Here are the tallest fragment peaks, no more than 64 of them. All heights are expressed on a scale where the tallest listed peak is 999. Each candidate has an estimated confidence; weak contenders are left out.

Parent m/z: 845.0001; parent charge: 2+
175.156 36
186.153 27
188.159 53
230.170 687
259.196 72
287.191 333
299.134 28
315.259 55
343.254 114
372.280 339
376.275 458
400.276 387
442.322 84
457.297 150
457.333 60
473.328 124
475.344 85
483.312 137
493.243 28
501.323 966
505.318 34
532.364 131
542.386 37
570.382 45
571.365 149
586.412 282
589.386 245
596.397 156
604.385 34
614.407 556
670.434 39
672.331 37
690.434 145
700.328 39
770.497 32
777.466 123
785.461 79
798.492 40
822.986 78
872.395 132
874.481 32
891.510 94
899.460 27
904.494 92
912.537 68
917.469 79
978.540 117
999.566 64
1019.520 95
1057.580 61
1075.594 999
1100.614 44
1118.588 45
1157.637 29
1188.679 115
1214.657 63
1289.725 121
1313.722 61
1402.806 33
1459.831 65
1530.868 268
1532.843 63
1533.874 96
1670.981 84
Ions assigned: y1 +K(+229.16) 376.275, y2 +V 475.344, y3 +G 532.364, y4 +G 589.386, y5 +T 690.434, y6 +S 777.466, y7 +N 891.510, y8 +S 978.540, y9 +P 1075.594, y10 +L 1188.679, y11 +T 1289.725, y12 +I 1402.806, b1 +(+229.16)-G 287.191, b2 +I 400.276, b3 +T 501.323, b4 +L 614.407, b6 +PS 798.492, b7 +N 912.537, b8 +S 999.566, b9 +T 1100.614, b10 +G 1157.637, b11 +G 1214.657, b12 +V 1313.722, y2-H2O 457.333, y7-NH3 874.481, y9-H2O 1057.580, b3-H2O 483.312, b4-H2O 596.397, a1 259.196, a2 372.280, a3 473.328, a4 586.412, a6 770.497, int PSN 299.134, intact tag 230.170
Possible identities: {"(+229.16)-GITLPSNSTGGVK(+229.16)": "confident"}
Share of listed intensity explained: 77%; Cleavages seen: 12 of 12; Order not shown by the fragments: none

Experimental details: Enzyme: trypsin. The spectra were recorded on Orbitrap Fusion Lumos.